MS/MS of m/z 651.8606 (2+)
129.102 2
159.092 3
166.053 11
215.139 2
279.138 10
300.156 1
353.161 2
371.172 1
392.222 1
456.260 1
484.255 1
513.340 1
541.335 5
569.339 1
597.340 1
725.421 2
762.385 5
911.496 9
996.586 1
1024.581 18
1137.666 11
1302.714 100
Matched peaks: 1302.71: p, 1024.58: b9, 166.05: y1, 1137.67: b10, 279.14: y2, 911.50: b8, 541.34: b5, 762.39: y6, 159.09: Imm-W, 725.42: b7, 353.16: internal PSW-H2O, 215.14: y2-CH4SO, 371.17: internal PSW, 569.34: b10++, 484.26: internal LPSW, 996.59: a9, 392.22: y3, 513.34: a5, 300.16: internal LGE, 597.34: internal PSWIL
Top candidate: KLGELPSWILM[+15.9949] (prob. 99%)
Molecular formula: C61H99N13O16S
Matched intensity: 99%
Bond coverage: 5 of 10
Order not shown by the fragments: K1-L5, P6-S7

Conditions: This one is from Homo sapiens. The sample: run type: fraction series; strain: SK-N-MC expressing HLA-A*02:01; material: cells; health: Ewing sarcoma; treatment: untreated; extract: HLA class I peptides (bb7.2 immunoprecipitation); fraction: 9. The peptides were not produced by a protease digestion step. Instrument | Orbitrap Fusion.